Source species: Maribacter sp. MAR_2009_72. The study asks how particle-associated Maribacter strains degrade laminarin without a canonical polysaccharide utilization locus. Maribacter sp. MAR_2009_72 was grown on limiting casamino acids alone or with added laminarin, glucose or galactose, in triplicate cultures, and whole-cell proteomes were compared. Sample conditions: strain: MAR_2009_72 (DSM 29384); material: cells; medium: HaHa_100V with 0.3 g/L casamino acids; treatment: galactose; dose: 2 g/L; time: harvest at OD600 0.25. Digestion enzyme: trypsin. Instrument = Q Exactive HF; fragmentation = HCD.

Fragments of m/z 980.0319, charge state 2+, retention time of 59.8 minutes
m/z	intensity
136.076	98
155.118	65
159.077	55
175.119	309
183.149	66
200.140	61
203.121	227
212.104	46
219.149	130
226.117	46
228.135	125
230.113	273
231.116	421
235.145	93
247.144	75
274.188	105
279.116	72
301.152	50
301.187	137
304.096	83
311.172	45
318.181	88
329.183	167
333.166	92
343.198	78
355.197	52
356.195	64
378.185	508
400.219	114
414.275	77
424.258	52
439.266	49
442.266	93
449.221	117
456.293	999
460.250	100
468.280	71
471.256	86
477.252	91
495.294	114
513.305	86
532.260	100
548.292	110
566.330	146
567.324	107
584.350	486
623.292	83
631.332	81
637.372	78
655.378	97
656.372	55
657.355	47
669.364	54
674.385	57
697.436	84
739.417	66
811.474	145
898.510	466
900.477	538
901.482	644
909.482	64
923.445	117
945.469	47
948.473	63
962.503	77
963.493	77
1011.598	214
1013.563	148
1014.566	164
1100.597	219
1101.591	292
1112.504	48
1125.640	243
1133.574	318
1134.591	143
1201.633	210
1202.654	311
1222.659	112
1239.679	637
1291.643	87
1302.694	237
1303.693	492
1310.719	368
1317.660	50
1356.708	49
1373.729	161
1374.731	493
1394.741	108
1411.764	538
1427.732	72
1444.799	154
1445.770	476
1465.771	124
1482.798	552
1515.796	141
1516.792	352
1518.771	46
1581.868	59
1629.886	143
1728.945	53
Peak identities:
- y1, 175.119
- y4, 456.293
- y5, 584.350
- y6, 697.436
- y7, 811.474
- y8, 898.510
- y9, 1011.598
- y10, 1125.640
- y11, 1239.679
- y12, 1310.719
- y13, 1411.764
- y14, 1482.798
- y15, 1581.868
- y16, 1728.945
- b2, 231.116
- b3, 378.185
- b4, 477.252
- b5, 548.292
- b9, 948.473
- y4-NH3, 439.266
- y5-NH3, 567.324
- y11-NH3, 1222.659
- y13-NH3, 1394.741
- y14-NH3, 1465.771
- b6-H2O, 631.332
- a2, 203.121
- int NL-CO, 200.140
- int FV-CO, 219.149
- int QP, 226.117
- int NL, 228.135
- int FV, 247.144
- int MF, 279.116
- int FVA, 318.181
- int VATA, 343.198
- int NIQ, 356.195
- int MFVA, 449.221
Match: VMFVATANNLSNIQPALR (firm)
Chemical formula: C86H143N25O25S
Explained intensity: 46%
Cleavages seen: 14 of 17
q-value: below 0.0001
Likely interfering peptide: TGAVLAAATTSLPETIGEVR, 2+, precursor 979.04. Ions: b2 159.077, b3 230.113, y2 274.188, b4 329.183, b5 442.266, y4 460.250, b6 513.305, b8 655.378, y6 674.385, y8 900.477, y9 1013.563, y10 1100.597, y12 1302.694, y13 1373.729, y15 1515.796